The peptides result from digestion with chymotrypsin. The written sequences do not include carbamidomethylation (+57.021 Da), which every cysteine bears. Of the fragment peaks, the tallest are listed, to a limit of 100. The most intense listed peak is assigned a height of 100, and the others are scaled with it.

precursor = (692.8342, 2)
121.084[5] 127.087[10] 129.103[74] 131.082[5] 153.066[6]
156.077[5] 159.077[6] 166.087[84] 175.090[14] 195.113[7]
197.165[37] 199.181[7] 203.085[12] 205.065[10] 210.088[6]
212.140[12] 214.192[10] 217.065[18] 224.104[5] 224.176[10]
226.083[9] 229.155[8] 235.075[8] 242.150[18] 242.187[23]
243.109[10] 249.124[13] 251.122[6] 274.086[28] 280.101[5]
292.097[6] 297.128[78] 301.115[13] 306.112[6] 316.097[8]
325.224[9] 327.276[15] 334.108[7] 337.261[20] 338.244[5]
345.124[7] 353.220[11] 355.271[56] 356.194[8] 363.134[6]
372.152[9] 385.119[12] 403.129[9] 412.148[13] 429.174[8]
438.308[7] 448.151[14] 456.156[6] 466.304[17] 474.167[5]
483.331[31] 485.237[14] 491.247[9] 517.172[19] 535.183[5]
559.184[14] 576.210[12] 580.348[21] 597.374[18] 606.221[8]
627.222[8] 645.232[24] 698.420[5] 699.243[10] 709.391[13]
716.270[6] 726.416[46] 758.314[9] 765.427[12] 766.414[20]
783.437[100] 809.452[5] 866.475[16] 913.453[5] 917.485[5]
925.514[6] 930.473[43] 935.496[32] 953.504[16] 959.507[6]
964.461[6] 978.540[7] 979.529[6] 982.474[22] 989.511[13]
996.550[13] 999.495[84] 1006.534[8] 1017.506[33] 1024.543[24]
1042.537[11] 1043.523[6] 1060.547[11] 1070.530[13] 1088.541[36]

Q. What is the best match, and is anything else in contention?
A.
- KIIQNEGM[Oxidation]SAMF, 0.99

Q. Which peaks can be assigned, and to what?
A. internal SA-CO at 131.082 | internal SA at 159.077 | y1 at 166.087 | internal AM-CO at 175.090 | internal AM at 203.085 | internal GM[Oxidation] at 205.065 | a2 at 214.192 | internal M[Oxidation]S-H2O at 217.065 | b2-H2O at 224.176 | internal M[Oxidation]S at 235.075 | internal IQ at 242.150 | b2 at 242.187 | internal QN at 243.109 | internal GM[Oxidation]S-H2O at 274.086 | internal GM[Oxidation]S at 292.097 | y2 at 297.128 | internal NEG at 301.115 | internal M[Oxidation]SA at 306.112 | internal EGM[Oxidation]-H2O at 316.097 | a3 at 327.276 | internal EGM[Oxidation] at 334.108 | b3-H2O at 337.261 | b3-NH3 at 338.244 | b3 at 355.271 | internal IQN at 356.194 | internal GM[Oxidation]SA at 363.134 | internal QNE at 372.152 | internal QNEG at 429.174 | internal NEGM[Oxidation] at 448.151 | b4-NH3 at 466.304 | b4 at 483.331 | internal IQNE at 485.237 | b5-NH3 at 580.348 | b5 at 597.374 | a6 at 698.420 | b6-NH3 at 709.391 | b6 at 726.416 | b7-H2O at 765.427 | b7-NH3 at 766.414 | b7 at 783.437 | b8-CH4SO at 866.475 | b8-NH3 at 913.453 | b8 at 930.473 | b9-CH4SO at 953.504 | a9 at 989.511 | b9-H2O at 999.495 | b9 at 1017.506 | b10-CH4SO at 1024.543 | a10 at 1060.547 | b10-H2O at 1070.530 | b10 at 1088.541

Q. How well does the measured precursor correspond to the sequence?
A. With a calculated m/z of 692.8336, the error comes to +0.9 ppm.

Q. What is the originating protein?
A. ADP/ATP translocase (ant-1.1, O45865), residues 262 to 273.

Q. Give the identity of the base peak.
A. m/z: 783.437 | Ion: b7 | Description: the first 7 residues (KIIQNEG), charge 1+